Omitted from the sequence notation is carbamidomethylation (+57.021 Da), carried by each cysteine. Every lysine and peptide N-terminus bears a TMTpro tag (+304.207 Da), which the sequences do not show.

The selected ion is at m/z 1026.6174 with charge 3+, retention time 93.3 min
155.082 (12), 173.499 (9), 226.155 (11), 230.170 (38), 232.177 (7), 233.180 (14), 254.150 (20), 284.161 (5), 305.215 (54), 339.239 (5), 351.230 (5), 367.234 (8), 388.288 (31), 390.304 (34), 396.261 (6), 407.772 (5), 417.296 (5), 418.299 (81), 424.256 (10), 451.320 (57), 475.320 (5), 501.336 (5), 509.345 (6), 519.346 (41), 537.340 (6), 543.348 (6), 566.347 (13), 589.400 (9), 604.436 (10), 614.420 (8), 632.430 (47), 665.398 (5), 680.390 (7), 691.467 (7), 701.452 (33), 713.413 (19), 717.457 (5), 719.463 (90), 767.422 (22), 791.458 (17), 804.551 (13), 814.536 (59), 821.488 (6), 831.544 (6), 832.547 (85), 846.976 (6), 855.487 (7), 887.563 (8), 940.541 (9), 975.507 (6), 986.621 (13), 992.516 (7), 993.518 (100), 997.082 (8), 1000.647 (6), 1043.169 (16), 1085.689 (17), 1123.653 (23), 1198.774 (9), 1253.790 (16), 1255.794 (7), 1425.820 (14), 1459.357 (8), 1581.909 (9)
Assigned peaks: 155.082 -> int. PG, 254.150 -> int. PGV, 305.215 -> cleaved tag, 367.234 -> int. LPGV, 390.304 -> a1+, 418.299 -> b1+, 424.256 -> int. PGVLG, 451.320 -> y1+, 501.336 -> b2-H2O+, 519.346 -> b2+, 537.340 -> int. PGVLGL, 566.347 -> y2+, 589.400 -> int. GVK, 604.436 -> a3+, 614.420 -> b3-H2O+, 632.430 -> b3+, 680.390 -> y3+, 691.467 -> a4+, 701.452 -> b4-H2O+, 713.413 -> y7++, 717.457 -> int. QGVK, 719.463 -> b4+, 767.422 -> y4+, 791.458 -> y9++, 804.551 -> a5+, 814.536 -> b5-H2O+, 832.547 -> b5+, 846.976 -> y10-NH3++, 855.487 -> y10++, 940.541 -> y12++, 975.507 -> y6-H2O+, 986.621 -> b7+, 993.518 -> y6+, 997.082 -> y13++, 1043.169 -> b15++, 1085.689 -> b8+, 1123.653 -> y16++, 1198.774 -> b9+, 1255.794 -> b10+, 1425.820 -> y7+, 1581.909 -> y9+
ID: ITLSLPGVLGLQGVKPESNDK (confident, 99%)
Modified residues: only the fixed ones; Formula: C120[13C]21H240N28[15N]6O40; Precursor mass error: -0.5 ppm; Cleavages seen: 17 of 20; From protein: DIS3-like exonuclease 2 (Dis3l2, A0A0G2K6W6); Residues: 125-145; Species: Rattus norvegicus; Measured neutral mass: 3076.830 Da

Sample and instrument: Sample from Rattus norvegicus. Recorded for this sample: material: whole brain. Proteins were subjected to digestion with trypsin. Tandem mass spectra were obtained on Orbitrap Fusion by means of HCD fragmentation.